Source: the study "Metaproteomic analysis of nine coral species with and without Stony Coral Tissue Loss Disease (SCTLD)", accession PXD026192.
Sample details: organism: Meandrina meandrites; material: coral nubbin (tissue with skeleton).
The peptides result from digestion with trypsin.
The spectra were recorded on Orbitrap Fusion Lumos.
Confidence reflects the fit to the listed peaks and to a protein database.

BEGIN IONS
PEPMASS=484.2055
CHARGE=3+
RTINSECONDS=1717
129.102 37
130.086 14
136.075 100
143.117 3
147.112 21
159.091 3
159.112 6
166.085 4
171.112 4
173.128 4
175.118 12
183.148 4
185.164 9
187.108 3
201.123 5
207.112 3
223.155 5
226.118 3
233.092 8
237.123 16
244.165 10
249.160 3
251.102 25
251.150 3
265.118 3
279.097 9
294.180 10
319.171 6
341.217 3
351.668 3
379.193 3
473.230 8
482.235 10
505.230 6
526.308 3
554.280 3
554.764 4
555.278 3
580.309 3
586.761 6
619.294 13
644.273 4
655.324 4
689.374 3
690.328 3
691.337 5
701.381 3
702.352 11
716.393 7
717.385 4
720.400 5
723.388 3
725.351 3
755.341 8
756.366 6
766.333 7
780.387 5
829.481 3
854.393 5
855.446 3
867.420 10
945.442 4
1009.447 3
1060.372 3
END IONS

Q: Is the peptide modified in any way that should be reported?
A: Yes. Present: oxidation on M7.

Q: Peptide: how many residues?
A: Residue count: 12.

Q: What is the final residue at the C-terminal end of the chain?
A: R (arginine).

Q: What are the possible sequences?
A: YDYGSVM[Oxidation]HYGSR
Reliability: near certain
Runners-up: -

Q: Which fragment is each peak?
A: 136.075: immonium Y | 251.102: a2 | 619.294: y5 | 175.118: y1 | 482.235: y4 | 279.097: b2 | 473.230: y9-CH4SO 2+ | 766.333: y6 | 319.171: y3 | 505.230: y9 2+ | 586.761: y10 2+ | 554.764: y10-CH4SO 2+ | 644.273: y11 2+ | 1009.447: y9

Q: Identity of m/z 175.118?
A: At m/z 175.118: y1, corresponding to the last residue (R), charge 1+.

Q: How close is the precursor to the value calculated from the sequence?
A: The error is -2.5 ppm relative to the theoretical m/z of 484.2067.

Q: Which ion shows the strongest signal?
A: At m/z 136.075 the ion is immonium Y, which denotes the immonium ion of tyrosine.

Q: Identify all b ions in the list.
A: b2.